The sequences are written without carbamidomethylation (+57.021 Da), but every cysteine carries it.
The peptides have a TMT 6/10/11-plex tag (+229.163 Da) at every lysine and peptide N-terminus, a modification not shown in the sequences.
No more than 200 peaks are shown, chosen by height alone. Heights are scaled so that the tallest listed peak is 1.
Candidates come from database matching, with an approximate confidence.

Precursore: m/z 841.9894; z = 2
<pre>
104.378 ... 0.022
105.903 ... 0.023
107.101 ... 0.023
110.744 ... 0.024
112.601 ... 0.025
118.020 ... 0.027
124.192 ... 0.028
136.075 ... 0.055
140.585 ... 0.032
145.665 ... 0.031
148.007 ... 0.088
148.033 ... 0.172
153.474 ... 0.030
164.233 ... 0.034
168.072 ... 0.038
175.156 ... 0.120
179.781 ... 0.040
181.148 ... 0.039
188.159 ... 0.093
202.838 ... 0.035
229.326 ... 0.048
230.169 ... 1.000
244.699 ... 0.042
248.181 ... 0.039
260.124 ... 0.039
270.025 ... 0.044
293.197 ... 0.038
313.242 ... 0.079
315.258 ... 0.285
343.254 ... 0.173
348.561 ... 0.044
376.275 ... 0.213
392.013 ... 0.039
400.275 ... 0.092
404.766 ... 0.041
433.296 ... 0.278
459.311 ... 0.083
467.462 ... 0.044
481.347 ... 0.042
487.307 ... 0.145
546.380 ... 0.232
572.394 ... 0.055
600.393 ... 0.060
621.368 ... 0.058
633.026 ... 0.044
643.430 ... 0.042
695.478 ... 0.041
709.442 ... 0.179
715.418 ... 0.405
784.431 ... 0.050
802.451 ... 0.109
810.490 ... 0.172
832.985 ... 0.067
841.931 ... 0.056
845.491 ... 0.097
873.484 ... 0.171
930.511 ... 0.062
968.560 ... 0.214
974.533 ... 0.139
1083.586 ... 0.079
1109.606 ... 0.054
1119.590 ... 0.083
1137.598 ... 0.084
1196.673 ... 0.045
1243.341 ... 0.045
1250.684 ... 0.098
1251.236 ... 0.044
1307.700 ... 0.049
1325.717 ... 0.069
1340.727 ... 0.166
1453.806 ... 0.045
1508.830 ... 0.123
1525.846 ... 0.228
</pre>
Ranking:
1. IGSLDSATYLGK	99%
Elemental formula: C70[13C]8H129N15[15N]2O23; Calculated mass: 1681.9656 Da; Precursor error: -0.8 ppm; Backbone bonds with an ion: 11 of 11; Protein match: Nesprin-2 (Syne2, Q6ZWQ0); Location: 2538-2549; Taxon: Mus musculus
Fragment ions: 136.075 is Imm-Y, 230.169 is cleaved tag, 260.124 is SAT internal, 315.258 is a1+, 343.254 is b1+, 376.275 is y1+, 400.275 is b2+, 433.296 is y2+, 459.311 is a3+, 487.307 is b3+, 546.380 is y3+, 572.394 is a4+, 600.393 is b4+, 709.442 is y4+, 715.418 is b5+, 784.431 is b6-H2O+, 802.451 is b6+, 810.490 is y5+, 832.985 is p-H2O++, 845.491 is a7+, 873.484 is b7+, 968.560 is y7+, 974.533 is b8+, 1083.586 is y8+, 1109.606 is a9+, 1119.590 is b9-H2O+, 1137.598 is b9+, 1196.673 is y9+, 1250.684 is b10+, 1307.700 is b11+, 1340.727 is y11+

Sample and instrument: Organism(s): Mus musculus. Sample conditions: strain: C57BL/6J; genotype: wild type. The sample was digested using trypsin. The instrument in this experiment was Orbitrap Fusion Lumos.